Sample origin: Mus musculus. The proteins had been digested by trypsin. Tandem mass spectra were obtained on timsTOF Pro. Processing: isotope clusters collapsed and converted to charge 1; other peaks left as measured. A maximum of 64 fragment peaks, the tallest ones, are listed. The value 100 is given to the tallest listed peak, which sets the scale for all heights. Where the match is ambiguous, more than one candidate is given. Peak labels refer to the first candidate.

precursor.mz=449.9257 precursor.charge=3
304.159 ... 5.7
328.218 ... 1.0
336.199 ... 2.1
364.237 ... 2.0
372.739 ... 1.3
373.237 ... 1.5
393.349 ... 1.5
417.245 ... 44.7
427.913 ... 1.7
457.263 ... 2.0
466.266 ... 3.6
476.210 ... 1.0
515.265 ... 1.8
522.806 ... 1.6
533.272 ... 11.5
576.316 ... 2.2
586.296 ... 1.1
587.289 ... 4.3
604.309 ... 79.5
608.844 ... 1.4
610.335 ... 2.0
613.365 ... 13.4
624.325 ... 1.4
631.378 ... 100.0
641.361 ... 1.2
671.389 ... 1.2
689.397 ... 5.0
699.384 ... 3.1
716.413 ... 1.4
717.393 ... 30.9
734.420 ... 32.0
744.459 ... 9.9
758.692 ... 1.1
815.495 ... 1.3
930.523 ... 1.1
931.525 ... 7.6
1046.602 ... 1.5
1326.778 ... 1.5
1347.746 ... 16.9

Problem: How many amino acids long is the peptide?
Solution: 11 residues in total.

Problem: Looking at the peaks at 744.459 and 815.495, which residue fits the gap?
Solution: A residue mass of 71.037, that of alanine (A), matches the observed gap of 71.036.

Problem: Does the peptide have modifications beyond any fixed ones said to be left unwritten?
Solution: Yes, this peptide has hydroxyisobutyrylation on K8.

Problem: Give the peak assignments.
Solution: 304.159: y2 +ER; 417.245: y3 +L; 631.378: y4 +K[+86.0368]; 744.459: y5 +I; 372.739: y5 2+; 815.495: y6 +A; 930.523: y7 +D; 610.335: y10 2+ +FAA; 533.272: b5; 604.309: b6 +A; 717.393: b7 +I; 931.525: b8 +K[+86.0368]; 466.266: b8 2+; 522.806: b9 2+ +L; 613.365: y4-H2O; 515.265: b5-H2O; 586.296: b6-H2O; 587.289: b6-NH3; 699.384: b7-H2O; 457.263: b8-H2O 2+; 576.316: a6; 689.397: a7

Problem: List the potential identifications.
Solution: KFAADAIK[+86.0368]LER - 0.90

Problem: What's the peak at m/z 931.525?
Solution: m/z 931.525 is identified as b8, representing the first 8 residues (KFAADAIK), charge 1+.

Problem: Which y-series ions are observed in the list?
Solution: y2, y3, y4, y5, y6, y7 and y10.

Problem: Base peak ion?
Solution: m/z 631.378 is y4: the last 4 residues (KLER), charge 1+.

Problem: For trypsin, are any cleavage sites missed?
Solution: The enzyme failed to cut after K1, giving a count of 1.